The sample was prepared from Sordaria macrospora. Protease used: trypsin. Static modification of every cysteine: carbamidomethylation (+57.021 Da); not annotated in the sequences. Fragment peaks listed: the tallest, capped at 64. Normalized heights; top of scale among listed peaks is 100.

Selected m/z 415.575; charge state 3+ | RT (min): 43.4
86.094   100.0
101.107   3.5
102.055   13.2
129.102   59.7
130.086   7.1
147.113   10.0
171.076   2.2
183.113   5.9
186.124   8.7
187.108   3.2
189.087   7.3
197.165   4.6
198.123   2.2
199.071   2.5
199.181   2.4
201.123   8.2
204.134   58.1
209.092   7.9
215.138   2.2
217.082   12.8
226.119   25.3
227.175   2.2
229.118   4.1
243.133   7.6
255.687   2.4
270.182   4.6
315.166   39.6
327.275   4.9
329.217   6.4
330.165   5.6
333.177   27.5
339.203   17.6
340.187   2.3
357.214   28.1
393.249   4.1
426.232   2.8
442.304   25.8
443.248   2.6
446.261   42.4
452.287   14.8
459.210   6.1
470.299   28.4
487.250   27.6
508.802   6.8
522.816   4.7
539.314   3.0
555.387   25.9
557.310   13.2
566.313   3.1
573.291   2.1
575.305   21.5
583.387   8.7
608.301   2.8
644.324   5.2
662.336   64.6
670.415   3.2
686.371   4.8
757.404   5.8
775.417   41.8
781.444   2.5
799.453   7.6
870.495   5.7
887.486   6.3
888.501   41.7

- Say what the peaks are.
  y1 +K (147.113), y2 +G (204.134), y3 +E (333.177), y4 +L (446.261), y5 +E (575.305), y6 +S (662.336), y7 +I (775.417), y8 +L (888.501), y9^2 +K (508.802), y10^2 +D (566.313), b2 +LD (229.118), b3 +K (357.214), b4 +L (470.299), b5 +I (583.387), b6 +S (670.415), b7 +E (799.453), y1-H2O (129.102), y1-NH3 (130.086), y2-H2O (186.124), y2-NH3 (187.108), y3-H2O (315.166), y6-H2O (644.324), y7-H2O (757.404), y8-H2O (870.495), y10-H2O^2 (557.310), b3-H2O (339.203), b3-NH3 (340.187), b4-H2O (452.287), b7-H2O (781.444), a2 (201.123), a3 (329.217), a4 (442.304), a5 (555.387), internal SE-CO (189.087), internal SE-H2O (199.071), internal LI-CO (199.181), internal EL-CO (215.138), internal SE (217.082), internal LI (227.175), internal EL (243.133), internal ISE (330.165), internal LISE (443.248), internal SELE (459.210), K immonium (101.107), E immonium (102.055)

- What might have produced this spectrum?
  LDKLISELEGK - 0.99

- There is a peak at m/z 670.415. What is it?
  m/z: 670.415 | Ion: b6 | Description: the first 6 residues (LDKLIS), charge 1+

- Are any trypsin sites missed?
  Number missed: 1, directly after K3.

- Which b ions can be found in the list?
  b2, b3, b4, b5, b6 and b7.